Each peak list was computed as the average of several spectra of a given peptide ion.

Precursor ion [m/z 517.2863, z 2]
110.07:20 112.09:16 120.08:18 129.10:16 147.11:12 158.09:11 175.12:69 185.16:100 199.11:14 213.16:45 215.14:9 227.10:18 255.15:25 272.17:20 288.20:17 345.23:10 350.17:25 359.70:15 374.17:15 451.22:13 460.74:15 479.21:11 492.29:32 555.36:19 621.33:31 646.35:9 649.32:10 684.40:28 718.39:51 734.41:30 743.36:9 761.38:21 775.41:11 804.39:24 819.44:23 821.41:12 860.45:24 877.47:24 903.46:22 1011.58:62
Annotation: y1 at 175.12 | y2 at 272.17 | y5 at 555.36 | y6 at 684.40 | y7 at 821.41 | y8^2+ at 460.74 | b2 at 213.16 | b3 at 350.17 | b4 at 479.21 | b6 at 649.32 | y1-17 at 158.09 | y2-17 at 255.15 | y7-17 at 804.39 | y8-17 at 903.46 | a2 at 185.16 | a4 at 451.22 | immonium R-17 at 112.09
Possible identities:
#1 IVDEIGLPR and a sodium ion in place of a proton (+21.982 Da), position not fixed by the fragments	99%
From protein: Lactaldehyde dehydrogenase (aldA, P25553)
Species: Escherichia coli

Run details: Species: Escherichia coli. How were the ions fragmented? By HCD.